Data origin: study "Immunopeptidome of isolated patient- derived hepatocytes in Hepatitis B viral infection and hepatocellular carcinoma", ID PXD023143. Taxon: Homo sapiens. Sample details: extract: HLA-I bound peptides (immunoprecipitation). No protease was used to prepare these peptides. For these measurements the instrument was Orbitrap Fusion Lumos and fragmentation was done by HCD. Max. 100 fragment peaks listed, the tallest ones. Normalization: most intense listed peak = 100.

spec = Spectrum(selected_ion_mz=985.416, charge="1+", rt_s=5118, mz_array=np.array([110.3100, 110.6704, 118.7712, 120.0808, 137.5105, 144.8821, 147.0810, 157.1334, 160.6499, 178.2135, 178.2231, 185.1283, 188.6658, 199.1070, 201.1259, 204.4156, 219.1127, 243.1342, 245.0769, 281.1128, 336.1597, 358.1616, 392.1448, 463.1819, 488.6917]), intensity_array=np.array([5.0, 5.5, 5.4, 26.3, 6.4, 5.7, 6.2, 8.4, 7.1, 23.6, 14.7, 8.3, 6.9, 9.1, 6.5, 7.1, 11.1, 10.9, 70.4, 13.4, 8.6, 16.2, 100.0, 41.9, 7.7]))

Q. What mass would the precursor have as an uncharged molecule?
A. 984.409 Da, which is the difference m/z − 1.00728 multiplied by 1.

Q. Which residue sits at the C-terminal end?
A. F (phenylalanine).

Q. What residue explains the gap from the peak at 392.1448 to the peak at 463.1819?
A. Observed 71.0371, residue mass 71.0371, matched to alanine (A).

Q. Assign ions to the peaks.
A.
* 281.1128 = y2 +DF
* 245.0769 = b2 +DE
* 392.1448 = b3 +F
* 463.1819 = b4 +A
* 157.1334 = internal AL-CO
* 185.1283 = internal AL
* 219.1127 = internal FA
* 243.1342 = internal LE
* 358.1616 = internal LED
* 120.0808 = Imm-F

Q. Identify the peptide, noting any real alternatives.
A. DEFALEDF (95%)

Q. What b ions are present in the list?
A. b2, b3 and b4.

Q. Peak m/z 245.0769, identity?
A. m/z: 245.0769 | Ion: b2 | Description: the first 2 residues (DE), charge 1+

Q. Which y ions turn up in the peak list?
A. y2.